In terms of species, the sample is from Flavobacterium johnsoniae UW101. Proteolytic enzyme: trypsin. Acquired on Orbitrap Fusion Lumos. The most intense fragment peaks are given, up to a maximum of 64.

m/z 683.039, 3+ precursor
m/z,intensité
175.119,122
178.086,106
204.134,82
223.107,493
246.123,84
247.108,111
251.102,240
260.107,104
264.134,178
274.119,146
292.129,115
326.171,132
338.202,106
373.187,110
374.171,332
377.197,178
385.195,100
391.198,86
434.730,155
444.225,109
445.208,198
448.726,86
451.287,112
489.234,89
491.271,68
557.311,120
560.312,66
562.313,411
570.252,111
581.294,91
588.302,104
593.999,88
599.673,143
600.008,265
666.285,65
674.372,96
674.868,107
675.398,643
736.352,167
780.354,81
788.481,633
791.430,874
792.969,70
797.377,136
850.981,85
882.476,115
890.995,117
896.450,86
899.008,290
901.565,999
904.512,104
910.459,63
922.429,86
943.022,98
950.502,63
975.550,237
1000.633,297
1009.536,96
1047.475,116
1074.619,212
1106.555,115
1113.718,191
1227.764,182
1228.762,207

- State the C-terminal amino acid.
  That is arginine (R).

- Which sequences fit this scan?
  YSPDDNKNLVLLLK(+57.02)AMR - 0.90

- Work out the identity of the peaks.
  y1 175.119, a2 223.107, b2 251.102, y5²⁺ 338.202, y3 377.197, y7²⁺ 451.287, y4 562.313, int(PDDNK) 570.252, y15³⁺ 599.673, y15³⁺ 13C 600.008, y5 675.398, y6 788.481, y13²⁺ 792.969, y15²⁺ 899.008, y7 901.565, y8 1000.633, b9 1047.475, y9 1113.718, y10 1227.764, y10 13C 1228.762